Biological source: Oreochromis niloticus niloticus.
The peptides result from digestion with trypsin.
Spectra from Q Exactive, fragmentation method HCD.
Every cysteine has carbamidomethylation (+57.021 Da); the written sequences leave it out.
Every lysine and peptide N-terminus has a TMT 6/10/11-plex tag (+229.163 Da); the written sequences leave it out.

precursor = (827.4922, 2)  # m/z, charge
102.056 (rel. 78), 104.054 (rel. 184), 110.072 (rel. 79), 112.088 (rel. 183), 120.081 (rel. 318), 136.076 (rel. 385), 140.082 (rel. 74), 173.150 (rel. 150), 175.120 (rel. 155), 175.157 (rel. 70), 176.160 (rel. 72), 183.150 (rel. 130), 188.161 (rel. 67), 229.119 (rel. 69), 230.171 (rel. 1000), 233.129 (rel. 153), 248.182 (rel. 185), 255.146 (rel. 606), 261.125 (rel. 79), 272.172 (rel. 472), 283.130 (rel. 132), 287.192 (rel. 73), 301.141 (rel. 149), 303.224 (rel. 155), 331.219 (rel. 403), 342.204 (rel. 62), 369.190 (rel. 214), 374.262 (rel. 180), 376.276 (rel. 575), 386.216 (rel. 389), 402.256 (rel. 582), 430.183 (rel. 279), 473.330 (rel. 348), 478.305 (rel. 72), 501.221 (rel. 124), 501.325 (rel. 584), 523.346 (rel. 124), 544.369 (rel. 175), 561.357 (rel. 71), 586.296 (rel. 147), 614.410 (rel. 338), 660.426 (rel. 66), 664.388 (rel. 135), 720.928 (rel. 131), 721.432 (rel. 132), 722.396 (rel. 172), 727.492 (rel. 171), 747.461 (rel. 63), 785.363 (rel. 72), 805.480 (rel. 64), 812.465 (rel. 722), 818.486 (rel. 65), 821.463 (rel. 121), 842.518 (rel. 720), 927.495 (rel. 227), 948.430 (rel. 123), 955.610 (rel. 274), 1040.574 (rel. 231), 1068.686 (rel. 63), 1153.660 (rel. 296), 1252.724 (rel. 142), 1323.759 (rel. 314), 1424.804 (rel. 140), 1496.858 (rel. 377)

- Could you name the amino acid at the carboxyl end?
  R, arginine.

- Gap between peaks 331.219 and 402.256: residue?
  Observed 71.037, residue mass 71.037, matched to alanine (A).

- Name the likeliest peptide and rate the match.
  TAVLLDILAENPR
Match probability: 0.99

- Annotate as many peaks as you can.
  102.056: imm E
112.088: imm R-NH3
175.120: y1+
229.119: internal LD
230.171: cleaved tag
255.146: y2-NH3+
272.172: y2+
303.224: a1+
331.219: b1+
342.204: internal LLD
369.190: y3-NH3+
374.262: a2+
386.216: y3+
402.256: b2+
473.330: a3+
501.325: b3+
586.296: y5+
614.410: b4+
727.492: b5+
812.465: y7+
818.486: prec-H2O++
842.518: b6+
927.495: y8+
955.610: b7+
1040.574: y9+
1068.686: b8+
1153.660: y10+
1252.724: y11+
1323.759: y12+